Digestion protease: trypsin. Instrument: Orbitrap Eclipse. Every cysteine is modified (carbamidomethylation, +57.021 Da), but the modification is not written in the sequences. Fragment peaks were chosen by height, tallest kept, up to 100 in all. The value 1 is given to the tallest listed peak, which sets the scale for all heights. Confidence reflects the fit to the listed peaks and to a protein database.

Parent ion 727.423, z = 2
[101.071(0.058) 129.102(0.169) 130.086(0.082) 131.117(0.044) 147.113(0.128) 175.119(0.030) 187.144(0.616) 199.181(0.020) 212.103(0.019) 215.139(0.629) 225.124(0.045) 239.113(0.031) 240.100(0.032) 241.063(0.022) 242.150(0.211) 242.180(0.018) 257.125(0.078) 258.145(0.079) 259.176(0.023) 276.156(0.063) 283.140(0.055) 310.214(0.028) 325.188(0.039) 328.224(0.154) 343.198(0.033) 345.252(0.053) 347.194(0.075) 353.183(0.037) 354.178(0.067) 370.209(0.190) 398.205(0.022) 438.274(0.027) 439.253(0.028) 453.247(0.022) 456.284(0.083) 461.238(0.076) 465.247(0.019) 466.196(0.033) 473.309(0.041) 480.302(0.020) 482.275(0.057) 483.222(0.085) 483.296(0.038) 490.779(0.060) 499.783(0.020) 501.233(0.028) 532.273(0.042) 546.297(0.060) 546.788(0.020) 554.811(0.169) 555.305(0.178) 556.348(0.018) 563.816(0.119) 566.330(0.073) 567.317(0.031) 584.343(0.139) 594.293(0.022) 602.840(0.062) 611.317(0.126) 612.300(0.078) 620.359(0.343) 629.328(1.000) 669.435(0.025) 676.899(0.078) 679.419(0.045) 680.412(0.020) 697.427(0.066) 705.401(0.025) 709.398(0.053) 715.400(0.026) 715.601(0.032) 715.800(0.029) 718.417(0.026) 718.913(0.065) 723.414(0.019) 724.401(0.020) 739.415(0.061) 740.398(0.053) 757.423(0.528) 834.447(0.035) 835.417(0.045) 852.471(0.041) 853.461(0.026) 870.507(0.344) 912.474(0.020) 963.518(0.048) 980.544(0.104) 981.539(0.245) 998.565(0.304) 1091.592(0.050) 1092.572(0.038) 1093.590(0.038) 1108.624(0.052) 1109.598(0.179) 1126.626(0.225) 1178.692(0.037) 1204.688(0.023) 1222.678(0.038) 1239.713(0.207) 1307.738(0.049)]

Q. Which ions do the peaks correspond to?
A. y1 (147.11) | y2 (276.16) | y3 (347.19) | y4 (461.24) | y5 (532.27) | y6 (629.33) | y7 (757.42) | y8 (870.51) | y9 (998.57) | y9++ (499.78) | y10 (1126.63) | y10++ (563.82) | y11 (1239.71) | y11++ (620.36) | y12++ (676.90) | b2 (215.14) | b3 (328.22) | b4 (456.28) | b5 (584.34) | b6 (697.43) | b11 (1178.69) | b12 (1307.74) | y1-H2O (129.10) | y1-NH3 (130.09) | y2-H2O (258.15) | y6-H2O (611.32) | y6-NH3 (612.30) | y7-H2O (739.42) | y7-NH3 (740.40) | y7-H2O++ (370.21) | y9-NH3 (981.54) | y9-H2O++ (490.78) | y10-H2O (1108.62) | y10-NH3 (1109.60) | y10-H2O++ (554.81) | y10-NH3++ (555.31) | y11-NH3 (1222.68) | b3-H2O (310.21) | b4-H2O (438.27) | b4-NH3 (439.25) | b5-H2O (566.33) | b5-NH3 (567.32) | b6-H2O (679.42) | a2 (187.14) | a5 (556.35) | a6 (669.44) | precursor-H2O++ (718.42) | precursor-NH3++ (718.91) | int LQ (242.15) | int QQ (257.13) | int PAN (283.14) | int PANA (354.18) | int PANAE (483.22) | int LLQQ (483.30) | immonium Q (101.07)

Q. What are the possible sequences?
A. TLLQQIKPANAEK (prob. 0.99)

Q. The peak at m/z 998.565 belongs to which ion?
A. m/z 998.565 is assigned as y9, that is, the last 9 residues (QIKPANAEK), charge 1+.

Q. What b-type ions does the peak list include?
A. b2, b3, b4, b5, b6, b11 and b12.

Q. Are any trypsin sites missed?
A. Missed sites: 0.

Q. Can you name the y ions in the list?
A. y1, y2, y3, y4, y5, y6, y7, y8, y9, y10, y11 and y12.